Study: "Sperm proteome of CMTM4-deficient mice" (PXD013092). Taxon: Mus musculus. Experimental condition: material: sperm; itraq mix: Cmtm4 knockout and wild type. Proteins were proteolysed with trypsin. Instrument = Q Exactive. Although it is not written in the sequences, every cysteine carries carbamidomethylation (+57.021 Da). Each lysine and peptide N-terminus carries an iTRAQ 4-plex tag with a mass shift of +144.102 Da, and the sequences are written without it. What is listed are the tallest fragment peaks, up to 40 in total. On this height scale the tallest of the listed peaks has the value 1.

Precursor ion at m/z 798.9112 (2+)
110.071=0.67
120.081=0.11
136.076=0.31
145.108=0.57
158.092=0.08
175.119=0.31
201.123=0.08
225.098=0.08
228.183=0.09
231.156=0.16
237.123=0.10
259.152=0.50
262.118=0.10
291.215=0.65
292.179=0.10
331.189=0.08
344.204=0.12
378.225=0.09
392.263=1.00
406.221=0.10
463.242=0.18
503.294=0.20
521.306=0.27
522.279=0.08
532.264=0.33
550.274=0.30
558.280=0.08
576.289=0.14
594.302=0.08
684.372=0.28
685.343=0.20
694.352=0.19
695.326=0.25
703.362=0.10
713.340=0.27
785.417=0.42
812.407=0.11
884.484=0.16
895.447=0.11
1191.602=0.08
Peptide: NFGSYVTYETK (very high)
Elemental formula: C68[13C]6H109N15[15N]2O22; Calculated monoisotopic mass: 1595.8075 Da; Precursor mass error: +0.2 ppm; Share of listed intensity explained: 75%; Bonds covered: 10 of 10; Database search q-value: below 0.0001; Precursor neutral mass: 1595.808 Da; Residues the ladder does not order: none
Marked peaks: y1 +K 291.215 | y2 +T 392.263 | y3 +E 521.306 | y4 +Y 684.372 | y5 +T 785.417 | y6 +V 884.484 | y9 +GSY 1191.602 | b1 +N 259.152 | b2 +F 406.221 | b3 +G 463.242 | b4 +S 550.274 | b5 +Y 713.340 | b6 +V 812.407 | y3-H2O 503.294 | b4-H2O 532.264 | b5-H2O 695.326 | b7-H2O 895.447 | a1 231.156 | a2 378.225 | a4 522.279 | a5 685.343 | internal-VT 201.123 | F immonium 120.081 | Y immonium 136.076 | tag ion 145.108